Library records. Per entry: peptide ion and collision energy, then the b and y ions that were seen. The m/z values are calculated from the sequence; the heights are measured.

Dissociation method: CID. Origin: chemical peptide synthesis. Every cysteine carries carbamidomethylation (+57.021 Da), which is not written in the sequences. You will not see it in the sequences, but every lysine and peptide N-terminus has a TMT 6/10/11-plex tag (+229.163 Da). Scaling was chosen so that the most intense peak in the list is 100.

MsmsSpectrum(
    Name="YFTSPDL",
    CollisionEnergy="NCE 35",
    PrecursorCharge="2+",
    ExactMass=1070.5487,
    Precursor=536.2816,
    msms={247.129: (2, "y2"), 344.182: (74, "y3"), 393.234: (3, "b1"), 431.214: (10, "y4"), 641.350: (11, "b3"), 679.330: (1, "y6"), 728.382: (100, "b4"), 825.434: (4, "b5"), 940.461: (19, "b6")}
)

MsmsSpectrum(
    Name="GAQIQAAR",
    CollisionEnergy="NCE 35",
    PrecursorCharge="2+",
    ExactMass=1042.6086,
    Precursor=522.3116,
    msms={175.119: (60, "y1"), 223.130: (6, "y4++"), 246.156: (4, "y2"), 279.672: (3, "y5++"), 287.192: (19, "b1"), 317.193: (4, "y3"), 358.229: (9, "b2"), 379.219: (4, "y7++"), 445.252: (19, "y4"), 486.287: (81, "b3"), 558.336: (7, "y5"), 599.371: (23, "b4"), 686.394: (22, "y6"), 727.430: (50, "b5"), 757.432: (22, "y7"), 798.467: (47, "b6"), 869.504: (100, "b7")}
)

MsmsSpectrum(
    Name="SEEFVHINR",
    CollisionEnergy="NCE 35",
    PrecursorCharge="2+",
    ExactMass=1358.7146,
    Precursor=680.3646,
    msms={289.162: (12, "y2"), 317.202: (15, "b1"), 393.224: (3, "y6++"), 402.246: (18, "y3"), 446.245: (47, "b2"), 457.746: (3, "y7++"), 479.745: (44, "b6++"), 522.267: (22, "y8++"), 536.287: (88, "b7++"), 539.305: (37, "y4"), 575.287: (66, "b3"), 593.309: (48, "b8++"), 638.373: (25, "y5"), 722.356: (52, "b4"), 785.442: (66, "y6"), 821.424: (100, "b5"), 914.484: (48, "y7"), 958.483: (42, "b6"), 1043.527: (18, "y8"), 1071.567: (16, "b7"), 1185.610: (32, "b8")}
)

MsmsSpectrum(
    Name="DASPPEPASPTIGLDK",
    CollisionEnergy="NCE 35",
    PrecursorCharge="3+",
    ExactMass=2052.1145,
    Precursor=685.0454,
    msms={345.197: (2, "b1"), 376.276: (16, "y1"), 387.750: (3, "y5++"), 416.234: (3, "b2"), 486.800: (38, "y7++"), 491.303: (44, "y2"), 503.266: (18, "b3"), 530.316: (66, "y8++"), 565.835: (2, "y9++"), 600.319: (3, "b4"), 604.387: (25, "y3"), 614.361: (56, "y10++"), 661.408: (100, "y4"), 678.882: (3, "y11++"), 697.372: (9, "b5"), 727.409: (8, "y12++"), 774.492: (6, "y5"), 775.935: (8, "y13++"), 826.414: (82, "b6"), 854.970: (2, "y15++"), 875.540: (4, "y6"), 923.467: (1, "b7"), 972.593: (24, "y7"), 994.504: (16, "b8"), 1059.625: (3, "y8"), 1081.536: (39, "b9"), 1279.637: (1, "b11")}
)

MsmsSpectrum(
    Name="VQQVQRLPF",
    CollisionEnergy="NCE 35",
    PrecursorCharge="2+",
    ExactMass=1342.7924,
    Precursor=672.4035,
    msms={263.139: (12, "y2"), 329.239: (12, "b1"), 376.223: (6, "y3"), 444.259: (5, "y7++"), 457.297: (8, "b2"), 484.796: (70, "b6++"), 508.288: (20, "y8++"), 532.324: (24, "y4"), 541.338: (42, "b7++"), 585.356: (11, "b3"), 589.864: (100, "b8++"), 660.383: (8, "y5"), 684.424: (11, "b4"), 759.451: (5, "y6"), 812.483: (9, "b5"), 887.510: (6, "y7"), 968.584: (4, "b6"), 1015.568: (23, "y8"), 1081.668: (9, "b7"), 1178.721: (2, "b8")}
)

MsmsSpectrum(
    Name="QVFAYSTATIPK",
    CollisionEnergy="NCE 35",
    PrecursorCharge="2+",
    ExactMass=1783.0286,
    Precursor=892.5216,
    msms={358.229: (11, "b1"), 376.276: (11, "y1"), 457.297: (13, "b2"), 473.328: (100, "y2"), 586.413: (7, "y3"), 590.842: (1, "y9++"), 604.366: (17, "b3"), 675.403: (23, "b4"), 687.460: (11, "y4"), 758.497: (8, "y5"), 838.466: (24, "b5"), 859.545: (11, "y6"), 925.498: (10, "b6"), 946.577: (15, "y7"), 1026.546: (7, "b7"), 1097.583: (16, "b8"), 1109.640: (12, "y8"), 1180.677: (28, "y9"), 1198.631: (20, "b9"), 1311.715: (7, "b10"), 1327.746: (10, "y10"), 1408.767: (2, "b11"), 1426.814: (5, "y11")}
)

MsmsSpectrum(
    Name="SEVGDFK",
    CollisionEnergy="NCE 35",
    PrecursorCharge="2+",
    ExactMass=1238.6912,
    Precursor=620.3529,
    msms={317.202: (6, "b1"), 376.276: (19, "y1"), 446.245: (23, "b2"), 523.344: (100, "y2"), 545.313: (14, "b3"), 602.335: (44, "b4"), 638.371: (5, "y3"), 695.393: (18, "y4"), 717.362: (91, "b5"), 794.461: (18, "y5"), 864.430: (7, "b6"), 923.504: (6, "y6")}
)

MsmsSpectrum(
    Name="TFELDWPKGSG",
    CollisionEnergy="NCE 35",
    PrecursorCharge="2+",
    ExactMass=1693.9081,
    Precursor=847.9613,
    msms={331.218: (5, "b1"), 478.286: (7, "b2"), 577.351: (8, "y4"), 607.329: (24, "b3"), 674.403: (53, "y5"), 682.856: (2, "y10++"), 720.413: (12, "b4"), 738.419: (51, "b8++"), 766.929: (12, "b9++"), 810.445: (32, "b10++"), 835.440: (88, "b5"), 860.483: (100, "y6"), 975.510: (14, "y7"), 1021.519: (21, "b6"), 1088.594: (16, "y8"), 1217.636: (7, "y9"), 1364.705: (10, "y10")}
)

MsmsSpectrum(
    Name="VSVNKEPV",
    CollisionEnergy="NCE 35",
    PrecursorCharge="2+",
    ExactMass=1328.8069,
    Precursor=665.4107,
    msms={329.239: (8, "b1"), 416.271: (4, "b2"), 493.824: (12, "b5++"), 515.339: (4, "b3"), 558.345: (100, "b6++"), 606.871: (24, "b7++"), 629.382: (5, "b4"), 701.440: (3, "y4"), 815.482: (8, "y5"), 914.551: (3, "y6"), 986.640: (2, "b5"), 1001.583: (18, "y7"), 1115.682: (5, "b6")}
)

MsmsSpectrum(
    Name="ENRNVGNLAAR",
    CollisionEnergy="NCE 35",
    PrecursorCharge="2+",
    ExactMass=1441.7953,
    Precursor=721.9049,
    msms={246.156: (1, "y2"), 272.664: (3, "y5++"), 301.174: (1, "y6++"), 317.193: (2, "y3"), 350.709: (1, "y7++"), 359.213: (10, "b1"), 407.730: (1, "y8++"), 421.738: (2, "b5++"), 430.277: (5, "y4"), 450.248: (3, "b6++"), 473.256: (10, "b2"), 507.270: (5, "b7++"), 542.802: (100, "y10++"), 544.320: (14, "y5"), 563.812: (24, "b8++"), 599.331: (29, "b9++"), 601.342: (13, "y6"), 629.357: (9, "b3"), 634.849: (53, "b10++"), 700.410: (59, "y7"), 743.400: (7, "b4"), 814.453: (20, "y8"), 842.468: (4, "b5"), 899.490: (4, "b6"), 970.554: (2, "y9"), 1013.533: (3, "b7"), 1084.597: (5, "y10"), 1126.617: (3, "b8"), 1197.654: (8, "b9"), 1268.691: (26, "b10")}
)

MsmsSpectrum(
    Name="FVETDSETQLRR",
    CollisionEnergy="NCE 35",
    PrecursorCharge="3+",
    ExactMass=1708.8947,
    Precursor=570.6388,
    msms={175.119: (4, "y1"), 337.209: (16, "y5++"), 377.239: (4, "b1"), 401.730: (2, "y6++"), 444.304: (2, "y3"), 445.246: (100, "y7++"), 476.307: (7, "b2"), 502.760: (1, "y8++"), 553.283: (16, "y9++"), 605.350: (15, "b3"), 617.805: (1, "y10++"), 667.339: (5, "y11++"), 673.410: (1, "y5"), 706.397: (4, "b4"), 768.399: (26, "b11++"), 821.424: (40, "b5"), 889.485: (1, "y7"), 908.456: (2, "b6"), 1037.499: (4, "b7")}
)

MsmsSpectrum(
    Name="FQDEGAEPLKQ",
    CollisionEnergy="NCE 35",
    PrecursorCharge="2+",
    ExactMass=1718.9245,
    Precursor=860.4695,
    msms={377.239: (7, "b1"), 457.779: (1, "y6++"), 504.334: (8, "y2"), 505.297: (9, "b2"), 617.418: (2, "y3"), 620.324: (52, "b3"), 672.354: (4, "y10++"), 714.471: (66, "y4"), 749.367: (14, "b4"), 787.435: (100, "b10++"), 806.388: (6, "b5"), 843.514: (25, "y5"), 877.425: (10, "b6"), 914.551: (3, "y6"), 971.572: (14, "y7"), 1006.468: (39, "b7"), 1100.615: (26, "y8"), 1103.521: (2, "b8"), 1215.642: (6, "y9"), 1216.605: (8, "b9"), 1343.700: (3, "y10")}
)

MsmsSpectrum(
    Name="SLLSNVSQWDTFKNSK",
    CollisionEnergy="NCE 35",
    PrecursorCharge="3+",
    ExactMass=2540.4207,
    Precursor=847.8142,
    msms={289.179: (2, "y3++"), 317.202: (6, "b1"), 376.276: (8, "y1"), 430.286: (11, "b2"), 463.308: (7, "y2"), 467.808: (5, "y4++"), 541.342: (7, "y5++"), 543.370: (13, "b3"), 577.351: (12, "y3"), 591.866: (100, "y6++"), 630.402: (6, "b4"), 649.379: (5, "y7++"), 742.419: (16, "y8++"), 744.445: (19, "b5"), 806.448: (7, "y9++"), 849.964: (1, "y10++"), 899.499: (9, "y11++"), 930.546: (6, "b7"), 934.609: (9, "y4"), 956.520: (8, "y12++"), 983.046: (17, "b13++"), 1000.036: (28, "y13++"), 1040.067: (14, "b14++"), 1056.578: (18, "y14++"), 1058.604: (8, "b8"), 1081.677: (4, "y5"), 1083.583: (6, "b15++"), 1113.120: (12, "y15++"), 1182.725: (8, "y6"), 1244.684: (3, "b9"), 1297.752: (7, "y7"), 1359.711: (29, "b10"), 1460.758: (1, "b11"), 1483.831: (3, "y8"), 1607.827: (1, "b12"), 1698.922: (1, "y10")}
)